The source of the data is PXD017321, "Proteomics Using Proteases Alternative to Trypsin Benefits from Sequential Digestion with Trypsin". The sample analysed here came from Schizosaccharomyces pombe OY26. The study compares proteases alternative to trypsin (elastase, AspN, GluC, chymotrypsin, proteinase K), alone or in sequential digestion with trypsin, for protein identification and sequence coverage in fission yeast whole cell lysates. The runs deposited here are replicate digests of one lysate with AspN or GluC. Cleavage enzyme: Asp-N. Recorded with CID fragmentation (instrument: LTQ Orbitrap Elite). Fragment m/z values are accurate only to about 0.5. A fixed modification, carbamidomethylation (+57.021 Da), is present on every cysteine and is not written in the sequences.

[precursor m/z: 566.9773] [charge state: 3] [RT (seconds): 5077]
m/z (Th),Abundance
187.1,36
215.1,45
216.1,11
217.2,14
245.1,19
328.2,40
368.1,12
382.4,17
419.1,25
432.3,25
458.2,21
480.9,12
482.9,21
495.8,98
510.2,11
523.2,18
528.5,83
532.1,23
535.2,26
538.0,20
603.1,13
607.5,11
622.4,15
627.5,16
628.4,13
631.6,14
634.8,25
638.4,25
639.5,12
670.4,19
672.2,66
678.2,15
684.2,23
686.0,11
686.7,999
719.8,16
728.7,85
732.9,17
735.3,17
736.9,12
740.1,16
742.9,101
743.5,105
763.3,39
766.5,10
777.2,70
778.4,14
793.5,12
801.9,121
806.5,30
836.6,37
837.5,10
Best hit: DVIPINGNIPDPAHVK, high, 90%
Modifications: none | Elemental formula: C76H123N21O23 | Theoretical neutral mass: 1697.9101 Da | Mass error: +0.0 ppm | Share of listed intensity explained: 56% | Bonds covered: 4 of 15 | Source protein: 3-isopropylmalate dehydratase (leu2, O14289) | Neutral mass: 1697.910 Da | Residues whose order the peaks leave open: P4-I9, P10-K16
Fragment annotation: 763.3 (y7); 686.7 (y13 2+); 742.9 (y14 2+ +I); 528.5 (y15 3+ +V); 215.1 (b2 +DV); 328.2 (b3 +I); 187.1 (a2); 495.8 (y9 2+ or y14 3+)